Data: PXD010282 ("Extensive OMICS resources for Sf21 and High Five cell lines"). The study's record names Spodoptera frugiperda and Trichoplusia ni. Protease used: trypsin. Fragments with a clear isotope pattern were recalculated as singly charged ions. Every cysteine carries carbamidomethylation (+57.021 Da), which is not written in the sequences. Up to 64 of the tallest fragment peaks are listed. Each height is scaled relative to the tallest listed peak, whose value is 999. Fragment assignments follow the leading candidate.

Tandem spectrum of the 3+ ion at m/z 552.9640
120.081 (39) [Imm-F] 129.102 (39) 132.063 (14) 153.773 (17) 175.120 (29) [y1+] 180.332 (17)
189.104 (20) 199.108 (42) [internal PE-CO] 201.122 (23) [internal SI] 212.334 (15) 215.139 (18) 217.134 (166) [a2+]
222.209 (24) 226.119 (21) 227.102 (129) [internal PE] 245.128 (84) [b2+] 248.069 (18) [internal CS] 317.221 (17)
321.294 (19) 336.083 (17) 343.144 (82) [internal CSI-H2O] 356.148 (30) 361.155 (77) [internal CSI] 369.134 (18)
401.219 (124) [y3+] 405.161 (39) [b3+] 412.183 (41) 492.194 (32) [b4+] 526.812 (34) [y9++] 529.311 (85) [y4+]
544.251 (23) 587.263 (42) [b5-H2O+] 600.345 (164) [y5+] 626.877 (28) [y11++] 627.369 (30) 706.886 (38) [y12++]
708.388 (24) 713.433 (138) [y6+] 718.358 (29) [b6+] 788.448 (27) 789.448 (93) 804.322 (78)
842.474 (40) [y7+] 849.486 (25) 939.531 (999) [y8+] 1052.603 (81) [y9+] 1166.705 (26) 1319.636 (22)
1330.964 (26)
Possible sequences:
1. PFCSILPEIAKPER [high]
Intensity explained: 79%
Bond coverage: 11 of 13